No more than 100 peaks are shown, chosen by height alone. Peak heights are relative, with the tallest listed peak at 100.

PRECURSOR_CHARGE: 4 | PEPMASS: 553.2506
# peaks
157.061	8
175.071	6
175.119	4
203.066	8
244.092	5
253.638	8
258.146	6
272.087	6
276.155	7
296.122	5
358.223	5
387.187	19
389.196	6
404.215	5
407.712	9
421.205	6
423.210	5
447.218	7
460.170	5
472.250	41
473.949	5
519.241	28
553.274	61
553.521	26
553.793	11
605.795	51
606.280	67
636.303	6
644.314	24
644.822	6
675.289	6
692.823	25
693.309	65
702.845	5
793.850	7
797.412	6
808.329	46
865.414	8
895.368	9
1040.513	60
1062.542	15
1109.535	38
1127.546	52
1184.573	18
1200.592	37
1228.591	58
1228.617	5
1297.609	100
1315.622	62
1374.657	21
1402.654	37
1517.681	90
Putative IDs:
#1 RVTDGERPESTSSDSSDQEK [99%]
Mods: none; Calculated mass: 2208.9731 Da; Precursor mass error: +0.1 ppm; Matched intensity: 80%; Backbone bonds with an ion: 12 of 19; Source protein: Cilia- and flagella-associated protein 36 (NEMVEDRAFT_v1g212454, A7SHQ3); Protein positions: 372-391; Protein's organism: Nematostella vectensis; Residues the ladder does not order: R1-D4, G5-R7, P8-E9, E19-K20
Ions assigned:
- internal-SS-H2O, 157.061
- internal-SS, 175.071
- internal-SD, 203.066
- internal-DQ, 244.092
- y2-H2O, 258.146
- y2, 276.155
- y3-NH3, 387.187
- y3, 404.215
- b7++, 407.712
- internal-SDQE, 460.170
- b4, 472.250
- y4, 519.241
- b11-H2O++, 605.795
- y5, 606.280
- y6-H2O, 675.289
- b13-H2O++, 692.823
- y6, 693.309
- b15-H2O++, 793.850
- y7, 808.329
- y8, 895.368
- b9, 1040.513
- b10-H2O, 1109.535
- b10, 1127.546
- a11, 1200.592
- b11, 1228.591
- b12-H2O, 1297.609
- b12, 1315.622
- a13, 1374.657
- b13, 1402.654
- b14, 1517.681

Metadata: The analysed material came from Nematostella vectensis. Protease for the digest: trypsin. The peptides were measured on Q Exactive. Peaks come from MaxQuant's processed lists, in which most multiply charged fragments are given as 1+.